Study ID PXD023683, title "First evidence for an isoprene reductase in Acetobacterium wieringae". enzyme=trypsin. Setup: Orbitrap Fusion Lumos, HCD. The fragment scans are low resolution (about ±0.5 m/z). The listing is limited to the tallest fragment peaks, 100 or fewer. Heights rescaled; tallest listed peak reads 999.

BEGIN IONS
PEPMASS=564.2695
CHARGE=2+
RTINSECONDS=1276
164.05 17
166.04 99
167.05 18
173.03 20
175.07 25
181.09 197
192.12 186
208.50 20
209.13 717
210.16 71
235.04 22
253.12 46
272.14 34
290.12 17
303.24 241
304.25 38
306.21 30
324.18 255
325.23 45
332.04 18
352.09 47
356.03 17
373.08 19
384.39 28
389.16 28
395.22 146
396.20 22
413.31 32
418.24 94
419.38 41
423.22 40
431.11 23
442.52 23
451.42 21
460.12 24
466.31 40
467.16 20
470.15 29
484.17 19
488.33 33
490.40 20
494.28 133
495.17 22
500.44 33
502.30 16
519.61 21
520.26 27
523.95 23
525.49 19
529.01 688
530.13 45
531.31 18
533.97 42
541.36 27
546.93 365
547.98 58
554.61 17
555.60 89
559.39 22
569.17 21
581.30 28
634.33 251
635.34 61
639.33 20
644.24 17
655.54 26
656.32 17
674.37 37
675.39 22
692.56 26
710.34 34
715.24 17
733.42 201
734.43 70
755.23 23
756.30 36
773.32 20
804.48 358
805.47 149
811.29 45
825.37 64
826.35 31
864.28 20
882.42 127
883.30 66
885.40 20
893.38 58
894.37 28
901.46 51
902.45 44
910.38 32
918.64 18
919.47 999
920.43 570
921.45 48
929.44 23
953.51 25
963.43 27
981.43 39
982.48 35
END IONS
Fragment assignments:
303.24  y3
418.24  y4
634.33  y6
733.42  y7
804.48  y8
919.47  y9
529.01  y10 2+
209.13  b2
324.18  b3
395.22  b4
494.28  b5
581.30  b6
710.34  b7
825.37  b8
882.42  b9
981.43  b10
901.46  y9-H2O
192.12  b2-NH3
306.21  b3-H2O
963.43  b10-H2O
181.09  a2
466.31  a5
555.60  precursor-H2O 2+
396.20  b4 iso1
495.17  b5 iso1
635.34  y6 iso1
734.43  y7 iso1
805.47  y8 iso1
826.35  b8 iso1
883.30  b9 iso1
920.43  y9 iso1
Potential peptides:
- AHDAVSEDGVK | confident, 99%
PTMs: none | Molecular formula: C46H74N14O19 | Monoisotopic mass: 1126.5255 Da | Error: -0.9 ppm | Bonds covered: 10 of 10 | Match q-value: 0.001 | Precursor neutral mass: 1126.524 Da